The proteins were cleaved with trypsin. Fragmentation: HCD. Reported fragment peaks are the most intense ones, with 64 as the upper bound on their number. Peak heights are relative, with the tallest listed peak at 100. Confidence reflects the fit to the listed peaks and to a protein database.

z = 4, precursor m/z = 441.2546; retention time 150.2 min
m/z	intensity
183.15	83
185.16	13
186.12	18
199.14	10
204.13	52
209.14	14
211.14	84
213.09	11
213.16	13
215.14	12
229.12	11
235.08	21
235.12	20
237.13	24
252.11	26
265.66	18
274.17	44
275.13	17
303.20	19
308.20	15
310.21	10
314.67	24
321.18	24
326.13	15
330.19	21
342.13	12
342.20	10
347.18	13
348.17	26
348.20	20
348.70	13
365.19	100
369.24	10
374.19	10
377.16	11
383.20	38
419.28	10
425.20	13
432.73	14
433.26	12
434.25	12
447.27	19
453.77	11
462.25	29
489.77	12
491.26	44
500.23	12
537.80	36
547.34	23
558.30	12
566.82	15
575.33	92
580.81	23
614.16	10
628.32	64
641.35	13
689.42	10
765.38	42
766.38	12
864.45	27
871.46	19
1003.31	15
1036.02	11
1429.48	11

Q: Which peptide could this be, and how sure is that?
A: LNHPLIPLVHHGMVGK, firm, 99%

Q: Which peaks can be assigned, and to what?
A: internal PL-CO at 183.15 | internal LV-CO at 185.16 | y2-H2O+ at 186.12 | y2+ at 204.13 | internal VH-CO at 209.14 | internal PL at 211.14 | internal LV at 213.16 | internal HP at 235.12 | internal VH at 237.13 | internal NH at 252.11 | internal HH at 275.13 | y3+ at 303.20 | internal PLV at 310.21 | y6++ at 314.67 | internal HGM at 326.13 | b3-H2O+ at 347.18 | b3-NH3+ at 348.17 | internal HPL at 348.20 | b3+ at 365.19 | internal VHH at 374.19 | y7++ at 383.20 | internal HGMV at 425.20 | y8++ at 432.73 | y4+ at 434.25 | internal PLVH at 447.27 | b4+ at 462.25 | y5+ at 491.26 | y10++ at 537.80 | a5+ at 547.34 | b5-NH3+ at 558.30 | b5+ at 575.33 | y6+ at 628.32 | internal PLVHHG at 641.35 | y7+ at 765.38 | y8+ at 864.45

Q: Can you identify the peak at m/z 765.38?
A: Peak at m/z 765.38, assigned y7+: the last 7 residues (HHGMVGK), charge 1+.